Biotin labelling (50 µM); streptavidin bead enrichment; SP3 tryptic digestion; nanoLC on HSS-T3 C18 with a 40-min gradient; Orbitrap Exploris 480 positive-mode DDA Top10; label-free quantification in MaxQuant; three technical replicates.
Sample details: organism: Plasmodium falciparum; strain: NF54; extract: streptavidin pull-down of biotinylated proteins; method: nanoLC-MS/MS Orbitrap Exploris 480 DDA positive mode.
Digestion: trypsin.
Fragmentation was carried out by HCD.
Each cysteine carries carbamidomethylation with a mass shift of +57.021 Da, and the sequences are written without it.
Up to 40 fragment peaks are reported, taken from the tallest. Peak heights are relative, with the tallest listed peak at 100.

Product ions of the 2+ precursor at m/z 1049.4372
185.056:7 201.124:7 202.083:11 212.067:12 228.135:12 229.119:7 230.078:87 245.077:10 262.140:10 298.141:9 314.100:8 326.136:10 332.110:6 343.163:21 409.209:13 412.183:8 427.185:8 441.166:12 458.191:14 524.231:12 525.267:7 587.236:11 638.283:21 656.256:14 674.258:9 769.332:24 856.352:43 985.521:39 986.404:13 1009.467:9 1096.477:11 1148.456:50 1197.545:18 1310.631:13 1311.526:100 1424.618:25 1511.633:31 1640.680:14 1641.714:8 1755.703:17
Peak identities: 201.124 = int(SI); 202.083 = a_2; 212.067 = b_2-H2O; 228.135 = int(NL); 229.119 = int(LD); 230.078 = b_2; 245.077 = int(DE); 262.140 = y_2; 314.100 = int(DES-H2O); 326.136 = b_3-NH3; 332.110 = int(DES); 343.163 = b_3; 409.209 = y_3; 441.166 = b_4-NH3; 458.191 = b_4; 524.231 = y_4; 587.236 = b_5; 638.283 = y_5; 656.256 = y_10^2; 674.258 = b_6; 769.332 = y_6; 856.352 = y_7; 1148.456 = y_9; 1311.526 = y_10; 1424.618 = y_11; 1511.633 = y_12; 1640.680 = y_13; 1755.703 = y_14
Proposed peptide: DNLDESIYYESMNDFDK
Confidence: 99%
Modifications: none
Formula: C90H128N20O36S
Calculated monoisotopic mass: 2096.8521 Da
Precursor error: +3.7 ppm
Observed mass: 2096.860 Da
Residues whose order the peaks leave open: D1-N2, Y9-E10, D16-K17